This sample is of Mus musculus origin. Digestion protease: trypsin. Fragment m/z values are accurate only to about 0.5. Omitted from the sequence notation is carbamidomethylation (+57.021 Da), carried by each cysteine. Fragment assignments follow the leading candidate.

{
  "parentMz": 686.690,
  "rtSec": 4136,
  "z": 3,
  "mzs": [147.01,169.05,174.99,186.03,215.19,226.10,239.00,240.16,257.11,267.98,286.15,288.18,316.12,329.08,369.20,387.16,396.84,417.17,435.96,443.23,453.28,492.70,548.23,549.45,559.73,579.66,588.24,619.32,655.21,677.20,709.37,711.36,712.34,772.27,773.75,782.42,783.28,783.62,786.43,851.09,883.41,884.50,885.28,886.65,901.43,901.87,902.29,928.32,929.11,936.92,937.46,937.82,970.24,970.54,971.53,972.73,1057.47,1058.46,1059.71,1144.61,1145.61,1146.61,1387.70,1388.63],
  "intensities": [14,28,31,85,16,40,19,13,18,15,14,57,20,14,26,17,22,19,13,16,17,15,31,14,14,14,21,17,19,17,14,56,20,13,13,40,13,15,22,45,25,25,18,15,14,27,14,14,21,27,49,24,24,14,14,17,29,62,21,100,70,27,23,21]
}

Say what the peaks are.
b2-NH3 169.05; y1 174.99; b2 186.03; b3 257.11; y2 288.18; y3 417.17; a5 443.23; b5-H2O 453.28; y4 548.23; b12²⁺ 588.24; y5 711.36; y5+i 712.34; y6 782.42; y6+i 783.28; b8 786.43; y15²⁺ 851.09; y7 883.41; y16²⁺ 901.87; y17²⁺ 937.46; y8 970.54; y9 1057.47; y10 1144.61; y10+i 1145.61; y12 1387.70; y12+i 1388.63

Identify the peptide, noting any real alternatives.
GKATLTVDKSSSTAYMELR (confident)

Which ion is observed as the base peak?
The identity of the m/z 1144.61 peak is y10: the last 10 residues (SSSTAYMELR), charge 1+.

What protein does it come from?
Immunoglobulin heavy variable V1-18 (Ighv1-18, A0A0A6YXN4), residues 85 to 103; number of other genes with the same peptide: 7.

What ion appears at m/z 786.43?
m/z 786.43 is identified as b8, representing the first 8 residues (GKATLTVD), charge 1+.

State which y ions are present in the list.
y1, y2, y3, y4, y5, y6, y7, y8, y9, y10, y12, y15, y16 and y17.